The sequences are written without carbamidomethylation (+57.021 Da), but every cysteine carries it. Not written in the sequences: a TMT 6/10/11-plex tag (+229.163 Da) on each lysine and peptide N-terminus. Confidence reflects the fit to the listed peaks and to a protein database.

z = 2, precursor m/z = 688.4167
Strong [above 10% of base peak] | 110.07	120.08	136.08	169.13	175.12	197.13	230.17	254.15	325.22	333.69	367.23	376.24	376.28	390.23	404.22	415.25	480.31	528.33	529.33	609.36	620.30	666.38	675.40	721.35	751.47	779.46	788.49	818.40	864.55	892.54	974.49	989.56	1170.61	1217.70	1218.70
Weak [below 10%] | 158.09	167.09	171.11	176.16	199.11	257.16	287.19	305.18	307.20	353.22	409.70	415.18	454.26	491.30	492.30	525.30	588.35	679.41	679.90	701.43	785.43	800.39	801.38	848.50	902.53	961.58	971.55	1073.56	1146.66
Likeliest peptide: GQIFLGGSIVR
Reliability: 99%
Modified residues: only the fixed ones | Calculated mass: 1374.8186 Da | Intensity explained: 22% | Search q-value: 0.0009 | Peptide ends: one end was not made by the enzyme
Assigned peaks:
- 230.17: cleaved tag
- 175.12: y1
- 120.08: imm F
- 675.40: b4
- 989.56: b8
- 415.25: b2
- 528.33: b3
- 788.49: b5
- 961.58: y9
- 848.50: y8
- 679.41: p-H2O++
- 287.19: b1
- 971.55: b8-H2O
- 902.53: b7
- 701.43: y7
- 158.09: y1-NH3
- 257.16: y2-NH3
- 588.35: y6
- 679.90: p-NH3++

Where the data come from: The biological source of the sample is Mus musculus. The sample: strain: C57BL/6N; sex: male and female mixed in TMT set. The peptides come from proteins digested with trypsin. MS/MS on Orbitrap Exploris 240, fragmentation by HCD.